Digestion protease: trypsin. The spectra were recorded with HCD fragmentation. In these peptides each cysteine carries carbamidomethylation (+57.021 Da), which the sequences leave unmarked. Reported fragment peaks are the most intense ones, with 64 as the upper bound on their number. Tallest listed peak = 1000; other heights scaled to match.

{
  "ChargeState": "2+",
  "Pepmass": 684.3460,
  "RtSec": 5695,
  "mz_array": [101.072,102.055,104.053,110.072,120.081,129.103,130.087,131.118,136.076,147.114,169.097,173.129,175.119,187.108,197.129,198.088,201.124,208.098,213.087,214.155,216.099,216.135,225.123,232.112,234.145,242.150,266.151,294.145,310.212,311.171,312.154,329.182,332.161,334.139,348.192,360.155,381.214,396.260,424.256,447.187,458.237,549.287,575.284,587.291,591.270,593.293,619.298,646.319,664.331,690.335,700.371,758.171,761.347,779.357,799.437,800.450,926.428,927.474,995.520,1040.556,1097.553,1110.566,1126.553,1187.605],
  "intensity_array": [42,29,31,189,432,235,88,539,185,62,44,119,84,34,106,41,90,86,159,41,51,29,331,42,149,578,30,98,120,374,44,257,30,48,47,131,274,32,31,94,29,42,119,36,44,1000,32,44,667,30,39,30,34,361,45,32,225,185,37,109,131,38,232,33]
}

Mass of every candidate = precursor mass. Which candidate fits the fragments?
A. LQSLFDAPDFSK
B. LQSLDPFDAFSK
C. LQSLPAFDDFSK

(A)
Matched b and y ions per candidate: 10 for A, 7 for B and 7 for C.

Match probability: 99%
Matched peaks: 101.07 is immonium Q | 120.08 is immonium F | 129.10 is y1-H2O | 130.09 is y1-NH3 | 147.11 is y1 | 169.10 is int(AP) | 173.13 is int(SL-CO) | 198.09 is int(QS-H2O) | 201.12 is int(SL) | 213.09 is int(PD) | 214.16 is a2 | 216.10 is int(QS) | 216.14 is y2-H2O | 225.12 is b2-NH3 | 234.15 is y2 | 242.15 is b2 | 311.17 is b3-H2O | 312.15 is b3-NH3 | 329.18 is b3 | 334.14 is int(FDA) | 348.19 is int(SLF) | 360.16 is int(PDF) | 381.21 is y3 | 424.26 is b4-H2O | 447.19 is int(PDFS) | 575.28 is y5-H2O | 593.29 is y5 | 646.32 is y6-H2O | 664.33 is y6 | 761.35 is y7-H2O | 779.36 is y7 | 926.43 is y8 | 1126.55 is y10